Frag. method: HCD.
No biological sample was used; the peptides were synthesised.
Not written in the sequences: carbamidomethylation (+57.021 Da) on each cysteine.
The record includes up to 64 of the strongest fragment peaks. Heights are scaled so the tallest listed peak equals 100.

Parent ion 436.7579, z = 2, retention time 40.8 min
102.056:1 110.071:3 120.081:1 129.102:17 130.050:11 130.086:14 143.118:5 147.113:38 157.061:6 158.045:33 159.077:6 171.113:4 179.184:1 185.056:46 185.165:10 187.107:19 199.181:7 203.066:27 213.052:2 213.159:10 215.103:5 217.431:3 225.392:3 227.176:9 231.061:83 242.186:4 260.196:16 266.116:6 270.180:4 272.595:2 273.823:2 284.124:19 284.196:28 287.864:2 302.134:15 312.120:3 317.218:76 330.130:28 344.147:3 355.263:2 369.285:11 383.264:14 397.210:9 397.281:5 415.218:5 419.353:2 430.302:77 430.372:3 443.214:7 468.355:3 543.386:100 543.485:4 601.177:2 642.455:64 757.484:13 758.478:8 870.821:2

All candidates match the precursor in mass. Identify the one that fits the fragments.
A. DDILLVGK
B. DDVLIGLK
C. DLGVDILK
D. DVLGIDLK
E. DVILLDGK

Candidate B: DDVLIGLK. Matching b and y ions: 5 for A, 10 for B, 3 for C, 4 for D and 3 for E.

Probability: 0.99
Interpreted peaks: 147.113 [y1] | 260.196 [y2] | 317.218 [y3] | 430.302 [y4] | 543.386 [y5] | 642.455 [y6] | 757.484 [y7] | 231.061 [b2] | 330.130 [b3] | 443.214 [b4] | 129.102 [y1-H2O] | 130.086 [y1-NH3] | 242.186 [y2-H2O] | 213.052 [b2-H2O] | 312.120 [b3-H2O] | 203.066 [a2] | 302.134 [a3] | 415.218 [a4] | 143.118 [internal IG-CO] | 171.113 [internal IG] | 185.165 [internal VL-CO] | 187.107 [internal DV-CO] | 199.181 [internal LI-CO] | 213.159 [internal VL] | 215.103 [internal DV] | 227.176 [internal LI] | 284.196 [internal LIG] | 383.264 [internal VLIG] | 397.281 [internal LIGL]